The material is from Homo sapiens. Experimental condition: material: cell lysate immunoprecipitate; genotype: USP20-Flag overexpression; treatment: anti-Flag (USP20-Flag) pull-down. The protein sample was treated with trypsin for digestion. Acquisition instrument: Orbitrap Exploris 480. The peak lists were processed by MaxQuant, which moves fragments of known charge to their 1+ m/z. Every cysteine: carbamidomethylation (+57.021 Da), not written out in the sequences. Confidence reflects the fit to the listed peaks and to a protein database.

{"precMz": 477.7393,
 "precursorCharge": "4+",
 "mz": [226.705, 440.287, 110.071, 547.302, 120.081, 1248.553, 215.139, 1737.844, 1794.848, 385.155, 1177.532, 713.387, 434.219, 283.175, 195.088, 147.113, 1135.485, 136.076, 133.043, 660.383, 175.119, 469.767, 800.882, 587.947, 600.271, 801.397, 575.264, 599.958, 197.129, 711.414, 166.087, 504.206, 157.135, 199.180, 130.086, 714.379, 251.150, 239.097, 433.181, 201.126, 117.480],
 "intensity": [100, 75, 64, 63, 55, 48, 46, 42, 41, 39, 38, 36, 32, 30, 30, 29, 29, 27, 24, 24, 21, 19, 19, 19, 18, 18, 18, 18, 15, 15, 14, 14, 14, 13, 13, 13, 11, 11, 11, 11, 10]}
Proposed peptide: IGHFEFHGDHALLCVR
Confidence: secure, 99%
Mods: only the fixed ones | Formula: C86H126N26O22S | Calculated monoisotopic mass: 1906.9261 Da | Explained intensity: 40% | Cleavages seen: 8 of 15 | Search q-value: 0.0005 | Protein's organism: Homo sapiens | Neutral mass: 1906.928 Da
Peak labels: y1 at 175.119; y3 at 434.219; y4 at 547.302; y5 at 660.383; y13^2 at 800.882; y14 at 1737.844; y15 at 1794.848; b10 at 1177.532; b11 at 1248.553; immonium H at 110.071; immonium F at 120.081; immonium C(cam) at 133.043